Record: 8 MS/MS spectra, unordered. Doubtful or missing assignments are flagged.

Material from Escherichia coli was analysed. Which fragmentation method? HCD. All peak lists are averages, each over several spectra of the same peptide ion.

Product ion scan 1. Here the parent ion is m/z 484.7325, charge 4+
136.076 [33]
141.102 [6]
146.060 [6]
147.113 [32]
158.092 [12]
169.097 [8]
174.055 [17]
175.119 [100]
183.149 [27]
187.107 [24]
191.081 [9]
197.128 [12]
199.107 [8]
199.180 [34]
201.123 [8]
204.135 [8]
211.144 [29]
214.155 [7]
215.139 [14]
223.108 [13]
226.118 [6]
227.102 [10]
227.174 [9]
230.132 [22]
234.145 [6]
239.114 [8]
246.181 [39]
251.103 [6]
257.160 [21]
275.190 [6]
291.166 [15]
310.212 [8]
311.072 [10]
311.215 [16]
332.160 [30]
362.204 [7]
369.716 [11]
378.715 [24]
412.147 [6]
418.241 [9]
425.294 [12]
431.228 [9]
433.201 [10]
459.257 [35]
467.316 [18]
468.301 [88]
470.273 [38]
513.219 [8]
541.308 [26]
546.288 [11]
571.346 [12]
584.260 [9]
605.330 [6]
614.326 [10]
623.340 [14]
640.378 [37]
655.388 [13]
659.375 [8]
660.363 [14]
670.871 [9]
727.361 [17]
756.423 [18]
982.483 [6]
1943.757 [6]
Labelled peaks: y1 147.113; y2 204.135; y3 291.166; y4 362.204; y5 459.257; y5^2 230.132; y7 659.375; b2 251.103; y2-NH3 187.107; a2 223.108; imm(Y) 136.076
Proposed sequence: YSPELDSHGQYSLPASGK [very likely]
Formula: C85H126N22O30; Taxon: Escherichia coli

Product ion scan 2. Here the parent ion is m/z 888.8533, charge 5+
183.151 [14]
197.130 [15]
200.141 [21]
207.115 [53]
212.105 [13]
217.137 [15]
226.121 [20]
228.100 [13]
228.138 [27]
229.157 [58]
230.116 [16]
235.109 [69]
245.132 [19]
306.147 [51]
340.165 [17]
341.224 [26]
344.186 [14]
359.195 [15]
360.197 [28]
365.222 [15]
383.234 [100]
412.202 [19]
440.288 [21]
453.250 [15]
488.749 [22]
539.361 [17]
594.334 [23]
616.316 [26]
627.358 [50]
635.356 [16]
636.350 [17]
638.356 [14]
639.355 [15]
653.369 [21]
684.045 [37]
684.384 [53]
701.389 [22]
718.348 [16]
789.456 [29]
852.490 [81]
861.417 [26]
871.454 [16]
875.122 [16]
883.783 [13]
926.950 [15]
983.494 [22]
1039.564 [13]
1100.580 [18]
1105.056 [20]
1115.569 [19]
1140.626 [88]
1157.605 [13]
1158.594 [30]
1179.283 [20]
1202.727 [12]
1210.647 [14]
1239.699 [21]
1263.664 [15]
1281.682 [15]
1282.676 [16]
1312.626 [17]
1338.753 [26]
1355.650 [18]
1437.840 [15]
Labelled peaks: y7 789.456; y11 1202.727; y18^2 1039.564; y21^2 1210.647; b2 235.109; b3 306.147; b20-H2O^2 1115.569; a2 207.115
Proposed sequence: YAALTGSELSMTFNFHHLKVDYPDGEKWTLAKPDFVALK [toss-up]

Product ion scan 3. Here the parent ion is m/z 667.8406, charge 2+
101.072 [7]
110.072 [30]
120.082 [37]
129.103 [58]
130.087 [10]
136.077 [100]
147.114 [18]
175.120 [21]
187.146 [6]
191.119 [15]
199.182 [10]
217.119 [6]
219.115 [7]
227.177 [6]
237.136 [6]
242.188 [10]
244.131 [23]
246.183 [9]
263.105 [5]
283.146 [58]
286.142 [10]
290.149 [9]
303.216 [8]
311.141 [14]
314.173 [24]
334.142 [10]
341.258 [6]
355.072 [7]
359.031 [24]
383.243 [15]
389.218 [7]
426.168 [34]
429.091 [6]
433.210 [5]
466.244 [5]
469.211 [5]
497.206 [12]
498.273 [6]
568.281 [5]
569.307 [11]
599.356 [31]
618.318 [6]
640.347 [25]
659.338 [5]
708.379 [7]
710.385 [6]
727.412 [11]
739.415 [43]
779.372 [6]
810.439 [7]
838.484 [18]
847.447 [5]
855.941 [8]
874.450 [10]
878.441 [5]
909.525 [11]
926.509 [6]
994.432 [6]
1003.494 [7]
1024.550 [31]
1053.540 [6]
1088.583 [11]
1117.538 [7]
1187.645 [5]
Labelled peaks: y1 147.114; y2 246.183; y3 383.243; y4 498.273; y5 569.307; y6 640.347; y7 739.415; y8 838.484; y9 909.525; y10 1024.550; b2 311.141; b3 426.168; b4 497.206; y1-H2O 129.103; y1-NH3 130.087; a2 283.146; a4 469.211; precursor-NH3^2 659.338; internal HV 237.136; internal FD 263.105; internal DAV 286.142; internal FDA 334.142; internal FDAV 433.210; imm(H) 110.072; imm(F) 120.082; imm(Y) 136.077
Proposed sequence: YFDAVVAADHVK [near certain]
Formula: C62H91N15O18; Taxon: Escherichia coli

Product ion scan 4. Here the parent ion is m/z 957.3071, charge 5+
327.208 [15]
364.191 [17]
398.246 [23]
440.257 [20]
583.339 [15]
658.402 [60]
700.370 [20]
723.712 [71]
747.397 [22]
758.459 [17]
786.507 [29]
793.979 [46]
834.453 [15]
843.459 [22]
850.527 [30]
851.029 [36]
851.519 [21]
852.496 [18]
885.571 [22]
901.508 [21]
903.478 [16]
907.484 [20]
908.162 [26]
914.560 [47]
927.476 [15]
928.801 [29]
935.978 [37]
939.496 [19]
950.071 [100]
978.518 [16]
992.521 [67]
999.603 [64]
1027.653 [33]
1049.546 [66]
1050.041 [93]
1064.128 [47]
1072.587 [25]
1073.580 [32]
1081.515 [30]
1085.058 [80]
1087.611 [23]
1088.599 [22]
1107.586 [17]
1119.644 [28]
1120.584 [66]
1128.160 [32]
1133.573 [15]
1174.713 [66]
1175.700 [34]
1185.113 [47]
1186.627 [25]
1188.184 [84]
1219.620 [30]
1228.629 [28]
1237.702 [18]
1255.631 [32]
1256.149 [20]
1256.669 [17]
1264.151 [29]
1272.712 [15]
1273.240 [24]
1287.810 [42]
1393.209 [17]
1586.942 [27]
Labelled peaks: y6 658.402; y7 786.507; y8 885.571; y10 1027.653; y11 1174.713; y12 1287.810; y14^2 758.459; y15 1586.942; y15^2 793.979; y16^2 850.527; y17^2 914.560; y18^2 950.071; y19^2 999.603; y20^2 1064.128; b3 364.191; b10 1088.599; b12 1272.712; b16^2 907.484; b17^2 935.978; b18^2 992.521; b19^2 1049.546; b20^2 1085.058; b20^3 723.712; b21^2 1120.584; b21^3 747.397; b22^2 1185.113; b23^2 1228.629; b24^2 1264.151; b26^2 1393.209; y21-H2O^2 1119.644; b17-NH3^2 927.476; b23-H2O^2 1219.620; internal PDKV 440.257; y16^2 M+1 851.029; y16^2 M+2 851.519; b19^2 M+1 1050.041; y11 M+1 1175.700
Proposed sequence: VYTPSPDKVTALHEQFGINAAESAQ(deam)EVAQIADIIFAAVKPGIMIK [near certain]
Formula: C217H345N53O66S

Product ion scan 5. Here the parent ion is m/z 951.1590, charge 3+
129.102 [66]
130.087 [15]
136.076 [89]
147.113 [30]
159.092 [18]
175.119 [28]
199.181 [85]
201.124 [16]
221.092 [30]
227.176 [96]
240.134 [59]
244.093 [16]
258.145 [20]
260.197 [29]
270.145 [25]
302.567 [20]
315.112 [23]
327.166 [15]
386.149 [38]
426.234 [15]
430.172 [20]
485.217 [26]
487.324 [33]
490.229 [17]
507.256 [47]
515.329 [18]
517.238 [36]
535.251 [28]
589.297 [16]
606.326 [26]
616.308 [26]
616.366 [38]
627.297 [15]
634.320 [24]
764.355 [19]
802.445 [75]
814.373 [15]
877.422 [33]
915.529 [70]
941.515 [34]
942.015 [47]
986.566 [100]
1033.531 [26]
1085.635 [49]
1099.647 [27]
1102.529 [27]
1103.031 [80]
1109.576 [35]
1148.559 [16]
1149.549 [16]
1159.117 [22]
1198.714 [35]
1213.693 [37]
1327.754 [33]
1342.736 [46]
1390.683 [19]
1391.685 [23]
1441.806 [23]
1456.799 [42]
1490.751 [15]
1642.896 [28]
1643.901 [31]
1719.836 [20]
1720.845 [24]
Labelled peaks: y1 147.113; y2 260.197; y4 487.324; y5 616.366; y6 802.445; y7 915.529; y8 986.566; y9 1099.647; y10 1213.693; y11 1342.736; y12 1441.806; y20^2 1109.576; y21^2 1159.117; b2 221.092; b6 535.251; b7 634.320; y1-H2O 129.102; y1-NH3 130.087; b6-H2O 517.238; b7-H2O 616.308; a6 507.256; a7 606.326; internal WEN 430.172; imm(Y) 136.076; imm(W) 159.092
Proposed sequence: YGSGGLVGGGGKEQYVENLALWENIIK [near certain]
Formula: C129H199N33O40

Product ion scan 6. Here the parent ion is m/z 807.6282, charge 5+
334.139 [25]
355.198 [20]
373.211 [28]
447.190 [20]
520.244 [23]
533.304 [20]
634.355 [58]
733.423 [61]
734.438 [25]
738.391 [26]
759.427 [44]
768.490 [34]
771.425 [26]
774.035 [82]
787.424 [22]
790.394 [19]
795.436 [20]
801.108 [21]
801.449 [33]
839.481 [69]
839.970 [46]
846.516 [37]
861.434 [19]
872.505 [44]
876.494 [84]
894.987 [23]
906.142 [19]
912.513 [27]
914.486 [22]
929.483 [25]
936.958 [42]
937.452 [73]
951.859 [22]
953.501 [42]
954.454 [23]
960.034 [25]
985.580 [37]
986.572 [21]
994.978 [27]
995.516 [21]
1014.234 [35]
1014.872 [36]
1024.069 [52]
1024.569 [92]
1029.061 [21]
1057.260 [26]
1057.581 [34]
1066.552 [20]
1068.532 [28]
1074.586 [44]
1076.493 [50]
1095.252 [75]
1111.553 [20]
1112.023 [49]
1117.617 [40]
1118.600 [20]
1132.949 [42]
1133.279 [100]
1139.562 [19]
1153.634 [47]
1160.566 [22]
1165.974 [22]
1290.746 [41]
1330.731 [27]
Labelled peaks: y7 759.427; y8 872.505; y9 985.580; y12 1290.746; y14^2 771.425; y16^2 876.494; y19^2 1029.061; y26^3 914.486; y29^3 1014.234; y30^3 1057.260; y32^3 1133.279; b32^3 1111.553; b3-H2O 334.139; b5-H2O 520.244; internal SSVV 373.211; y9 M+1 986.572; y30^3 M+1 1057.581
Proposed sequence: YTSSVVIDESVIQ(deam)GIKDAASFAPLHNPAHLIGIEEALK [likely]; YTSSVVIDESVIQGIKDAASFAPLHN(deam)PAHLIGIEEALK [long shot]
These differ only in where the modification sits.
Taxon: Escherichia coli

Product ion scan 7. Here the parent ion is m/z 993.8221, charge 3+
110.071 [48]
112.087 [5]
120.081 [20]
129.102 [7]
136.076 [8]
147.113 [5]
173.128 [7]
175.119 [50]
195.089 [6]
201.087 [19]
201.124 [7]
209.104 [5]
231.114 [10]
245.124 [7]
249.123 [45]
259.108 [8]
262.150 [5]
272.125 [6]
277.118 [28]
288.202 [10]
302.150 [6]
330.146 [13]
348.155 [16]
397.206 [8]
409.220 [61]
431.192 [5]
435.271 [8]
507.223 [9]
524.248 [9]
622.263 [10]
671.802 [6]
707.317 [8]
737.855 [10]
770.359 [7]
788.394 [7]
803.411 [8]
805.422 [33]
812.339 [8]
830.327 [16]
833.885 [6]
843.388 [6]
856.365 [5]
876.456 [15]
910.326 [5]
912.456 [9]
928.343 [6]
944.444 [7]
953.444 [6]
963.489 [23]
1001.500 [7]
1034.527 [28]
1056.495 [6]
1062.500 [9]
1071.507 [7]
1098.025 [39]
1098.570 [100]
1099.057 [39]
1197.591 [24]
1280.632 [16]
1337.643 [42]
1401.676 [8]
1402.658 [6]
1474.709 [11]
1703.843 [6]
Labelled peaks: y1 175.119; y2 262.150; y3 409.220; y4 524.248; y7 805.422; y8 876.456; y9 963.489; y10 1034.527; y11 1197.591; b2 201.087; b3 272.125; y2-NH3 245.124; y4-NH3 507.223; y7-NH3 788.394; y12-CH4SO 1280.632; y13-CH4SO 1337.643; y14-CH4SO 1474.709; internal PALD 397.206; imm(H) 110.071; imm(R-NH3) 112.087; imm(F) 120.081; imm(Y) 136.076
Proposed sequence: AEATGIDSLAVAIGTAHGM(ox)YASAPALDFSR [very likely]
Formula: C129H203N35O44S; Taxon: Escherichia coli

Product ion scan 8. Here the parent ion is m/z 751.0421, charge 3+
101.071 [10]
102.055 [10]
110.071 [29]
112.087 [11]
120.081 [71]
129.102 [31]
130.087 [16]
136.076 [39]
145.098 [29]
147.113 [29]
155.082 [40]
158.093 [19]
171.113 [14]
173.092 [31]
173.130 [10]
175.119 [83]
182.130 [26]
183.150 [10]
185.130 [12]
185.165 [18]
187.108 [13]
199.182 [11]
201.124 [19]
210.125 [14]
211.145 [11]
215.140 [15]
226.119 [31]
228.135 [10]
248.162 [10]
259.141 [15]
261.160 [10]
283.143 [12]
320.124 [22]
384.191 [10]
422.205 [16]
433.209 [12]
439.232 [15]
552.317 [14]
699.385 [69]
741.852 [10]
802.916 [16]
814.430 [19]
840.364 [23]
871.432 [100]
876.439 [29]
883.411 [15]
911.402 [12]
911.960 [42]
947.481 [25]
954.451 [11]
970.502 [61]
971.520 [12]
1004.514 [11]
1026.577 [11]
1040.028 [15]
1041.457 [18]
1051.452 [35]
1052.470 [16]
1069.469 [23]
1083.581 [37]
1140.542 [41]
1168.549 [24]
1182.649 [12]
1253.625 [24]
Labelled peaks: y1 175.119; y3 439.232; y4 552.317; y5 699.385; y15^2 802.916; y16^2 876.439; y17^2 911.960; y18^2 947.481; y19^2 1004.514; y20^2 1040.028; b2 173.092; y1-NH3 158.093; y2-NH3 259.141; y3-NH3 422.205; b2-H2O 155.082; b3-H2O 226.119; a2 145.098; internal SV 187.108; internal FI 261.160; imm(R-NH3) 112.087; imm(F) 120.081; imm(Y) 136.076
Proposed sequence: ATANAAFGNAASVLVGDFIYTR, carrying a sodium ion in place of a proton (+21.982 Da) at an undetermined site [very likely]
Taxon: Escherichia coli